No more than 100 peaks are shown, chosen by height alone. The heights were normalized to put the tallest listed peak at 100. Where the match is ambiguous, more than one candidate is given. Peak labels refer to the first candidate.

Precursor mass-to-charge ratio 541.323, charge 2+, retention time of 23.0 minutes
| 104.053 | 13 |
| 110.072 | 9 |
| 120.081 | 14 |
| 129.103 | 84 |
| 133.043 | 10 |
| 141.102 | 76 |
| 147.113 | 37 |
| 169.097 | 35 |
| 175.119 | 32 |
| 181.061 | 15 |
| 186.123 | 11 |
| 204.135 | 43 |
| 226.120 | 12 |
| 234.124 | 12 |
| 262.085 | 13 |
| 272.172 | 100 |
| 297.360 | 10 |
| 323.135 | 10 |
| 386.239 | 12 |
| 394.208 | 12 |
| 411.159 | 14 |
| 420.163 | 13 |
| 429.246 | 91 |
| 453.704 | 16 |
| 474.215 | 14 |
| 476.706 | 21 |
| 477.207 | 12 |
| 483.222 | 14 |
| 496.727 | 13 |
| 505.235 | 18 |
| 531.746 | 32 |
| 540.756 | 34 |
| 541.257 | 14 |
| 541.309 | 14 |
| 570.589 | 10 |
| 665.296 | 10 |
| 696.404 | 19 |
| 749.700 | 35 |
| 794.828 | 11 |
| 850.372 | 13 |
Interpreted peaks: {"147.113": "y1 +K", "204.135": "y2 +G", "429.246": "y4 +PQ", "696.404": "y7 +PAV", "186.123": "b2 +KG", "386.239": "b4 +SL", "129.103": "y1-H2O", "169.097": "b2-NH3"}
Peptide candidates:
#1 KGSLPAVPQGK: 99%
Modified residues: none | Bonds covered: 5 of 10 | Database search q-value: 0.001 | From protein: Histone H2A (A0A1I8IR38) | Observed mass: 1080.631 Da

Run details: The sample comes from Macrostomum lignano. Sample conditions: strain: DV1; material: tail tissue; extract: deglycosylated. Protease: trypsin. Note that the data were acquired on Q Exactive with HCD fragmentation.